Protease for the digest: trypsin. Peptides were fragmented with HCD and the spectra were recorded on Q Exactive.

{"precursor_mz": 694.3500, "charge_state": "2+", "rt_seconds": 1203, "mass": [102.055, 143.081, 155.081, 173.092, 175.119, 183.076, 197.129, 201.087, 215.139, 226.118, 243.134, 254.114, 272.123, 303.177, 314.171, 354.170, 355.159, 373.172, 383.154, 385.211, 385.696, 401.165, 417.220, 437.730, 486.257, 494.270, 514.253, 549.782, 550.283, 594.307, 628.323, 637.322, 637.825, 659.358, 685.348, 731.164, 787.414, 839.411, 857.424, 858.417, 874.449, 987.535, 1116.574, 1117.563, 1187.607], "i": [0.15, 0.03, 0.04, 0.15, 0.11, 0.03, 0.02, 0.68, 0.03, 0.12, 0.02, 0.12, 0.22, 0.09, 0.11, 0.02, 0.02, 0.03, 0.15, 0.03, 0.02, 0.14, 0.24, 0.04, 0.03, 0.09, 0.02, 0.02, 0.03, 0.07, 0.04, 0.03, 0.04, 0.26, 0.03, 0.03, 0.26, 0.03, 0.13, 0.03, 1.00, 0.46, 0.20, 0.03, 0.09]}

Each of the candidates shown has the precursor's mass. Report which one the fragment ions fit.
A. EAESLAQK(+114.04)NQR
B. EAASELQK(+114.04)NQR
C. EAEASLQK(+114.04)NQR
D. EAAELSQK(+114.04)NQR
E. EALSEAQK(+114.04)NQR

Answer: D (EAAELSQK(+114.04)NQR). Totals of matched b and y ions: 8 for A, 10 for B, 11 for C, 16 for D and 9 for E.

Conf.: high, 99%
Assignments:
a1: 102.06
internal-AA: 143.08
a2: 173.09
y1: 175.12
b2-H2O: 183.08
b2: 201.09
internal-EL-CO: 215.14
internal-EL: 243.13
b3-H2O: 254.11
b3: 272.12
y2: 303.18
internal-AEL: 314.17
a4: 373.17
b4-H2O: 383.15
y5-NH3^2: 385.70
b4: 401.17
y3: 417.22
y6^2: 437.73
a5: 486.26
y7^2: 494.27
b5: 514.25
y8-H2O^2: 549.78
y8-NH3^2: 550.28
y9^2: 594.31
y4: 659.36
parent-H2O^2: 685.35
y5: 787.41
y6-NH3: 857.42
y6: 874.45
y7: 987.54
y8: 1116.57
y9: 1187.61